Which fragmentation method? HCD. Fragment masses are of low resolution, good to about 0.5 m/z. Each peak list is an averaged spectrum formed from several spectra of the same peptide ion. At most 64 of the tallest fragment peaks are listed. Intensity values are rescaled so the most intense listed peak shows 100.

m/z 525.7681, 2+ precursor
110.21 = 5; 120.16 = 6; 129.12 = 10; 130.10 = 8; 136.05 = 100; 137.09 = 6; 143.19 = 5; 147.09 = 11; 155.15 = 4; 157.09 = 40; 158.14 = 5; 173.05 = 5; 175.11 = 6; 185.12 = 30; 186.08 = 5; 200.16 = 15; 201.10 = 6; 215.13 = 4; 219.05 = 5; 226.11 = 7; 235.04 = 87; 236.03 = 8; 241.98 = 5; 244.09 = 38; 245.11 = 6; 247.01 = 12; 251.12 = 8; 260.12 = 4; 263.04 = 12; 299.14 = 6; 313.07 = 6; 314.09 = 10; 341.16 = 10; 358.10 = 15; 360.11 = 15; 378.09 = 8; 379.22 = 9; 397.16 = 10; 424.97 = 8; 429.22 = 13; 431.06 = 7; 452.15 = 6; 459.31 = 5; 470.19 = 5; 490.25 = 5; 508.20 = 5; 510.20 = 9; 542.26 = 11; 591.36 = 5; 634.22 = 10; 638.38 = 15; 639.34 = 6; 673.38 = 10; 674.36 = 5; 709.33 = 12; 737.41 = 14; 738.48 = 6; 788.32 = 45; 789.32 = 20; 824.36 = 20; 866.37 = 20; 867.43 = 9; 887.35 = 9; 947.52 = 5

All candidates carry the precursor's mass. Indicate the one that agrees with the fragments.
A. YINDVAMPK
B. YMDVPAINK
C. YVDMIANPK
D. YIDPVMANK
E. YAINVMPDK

C
b and y ions that find a matching peak: 3 for A, 3 for B, 11 for C, 2 for D and 5 for E.

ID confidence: 99%
Ion assignments:
129.12  y1-H2O+
147.09  y1+
215.13  y4++
226.11  y2-H2O+
235.04  a2+
244.09  y2+
263.04  b2+
341.16  y3-NH3+
358.10  y3+
360.11  b3-H2O+
378.09  b3+
429.22  y4+
542.26  y5+
673.38  y6+
674.36  y6+ isotope
788.32  y7+
887.35  y8+